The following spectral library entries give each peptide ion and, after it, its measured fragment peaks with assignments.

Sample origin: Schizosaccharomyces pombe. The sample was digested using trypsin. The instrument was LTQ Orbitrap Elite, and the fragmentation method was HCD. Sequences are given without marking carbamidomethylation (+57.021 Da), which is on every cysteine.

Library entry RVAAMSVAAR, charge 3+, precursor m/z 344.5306
123.136 2
144.992 2
147.113 4
151.363 3
157.133 55
159.113 6
160.187 2
168.937 2
175.119 5 y1
185.128 46
185.142 2
187.109 5
190.793 2
218.150 13
245.713 2
246.156 5 y2
255.394 2
258.146 4 int SVA
286.178 3
299.659 2 b6-H2O++
310.479 3
311.195 4
317.191 43 y3
317.220 11
322.524 14
323.197 6
326.781 2
327.215 8 b3
335.197 10
335.222 8
338.525 12 prec-H2O+++
357.214 7
362.029 7
370.256 7 a4
398.250 32 b4
416.266 8 y4
418.768 2
435.271 4
452.517 3
466.759 3
503.319 100
513.279 5
529.288 15 b5
549.315 18
556.342 8
574.355 79
574.422 2
574.440 3
596.094 3
598.315 9 b6-H2O
616.327 13 b6
622.570 3
629.612 2
671.233 2
819.682 3
954.156 2
Assignment confidence: 99%

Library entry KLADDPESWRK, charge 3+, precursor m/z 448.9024
129.102 24 y1-H2O
147.114 2 y1
152.549 1
157.134 2 int LA-CO
185.128 4 int LA
187.072 1 int AD
197.164 4
199.108 4 int PE-CO
221.445 1
225.160 2 b2-NH3
227.102 5 int PE
242.187 2 b2
288.665 9 y4++
300.154 3 int LAD
302.099 3 int ADD
320.669 2 b6++
337.667 2
344.183 1 y5-H2O++
344.686 1
382.244 2
383.702 8
392.708 6 y6-H2O++
401.714 100 y6++
409.984 1
411.223 2 b4-NH3
415.182 5 int LADD
428.253 3 b4
437.223 3
442.898 4 prec-H2O+++
443.226 33 prec-NH3+++
459.228 9 y7++
471.290 1
489.294 6 y3
515.281 2 a5
516.745 4 y8++
525.265 5 b5-H2O
526.251 14 b5-NH3
543.277 48 b5
552.259 28 y9++
576.326 31 y4
599.798 3 b10++
600.292 2 y10-NH3++
608.802 31 y10++
640.329 2 b6
641.954 1
674.317 2
687.354 2 y5-H2O
705.366 9 y5
769.370 3 b7
802.422 10 y6
912.318 1
917.438 2 y7
968.192 1
1032.464 3 y8
Assignment confidence: 99%

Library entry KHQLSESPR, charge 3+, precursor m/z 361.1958
129.101 5
136.589 8 y2++
158.964 8
175.119 13 y1
180.105 9 y3++
189.088 6 int SE-CO
197.613 13 b3++
199.072 7 int SE-H2O
217.082 10 int SE
223.132 11
231.124 12
231.645 35
235.620 5 y4-H2O++
240.158 53
241.129 5
245.641 6 b4-NH3++
249.135 15 b2-NH3
254.156 14 b4++
255.145 8 y2-NH3
266.124 6 int HQ
266.160 14 b2
272.172 58 y2
274.669 9
275.161 11
279.137 10 y5-H2O++
280.152 11
283.674 20
288.144 7 y5++
288.666 14 b5-H2O++
289.158 17 b5-NH3++
294.119 7
297.671 15 b5++
330.677 4
343.516 5
343.844 7
344.174 6
344.678 7
349.517 17
353.190 8 b6-H2O++
353.679 6 b6-NH3++
355.193 29 prec-H2O+++
355.524 32 prec-NH3+++
355.853 11
359.204 94 y3
376.207 7 b3-H2O
377.191 31 b3-NH3
394.219 31 b3
396.853 21
399.707 9 y7-H2O++
405.710 4 b7++
407.204 4
414.864 42
463.240 5
470.235 20 y4-H2O
477.243 5 y8++
488.246 96 y4
490.279 14 b4-NH3
507.305 9 b4
557.267 19 y5-H2O
559.294 7
575.278 100 y5
577.309 5 b5-NH3
594.339 6 b5
688.357 7 y6
Assignment confidence: 99%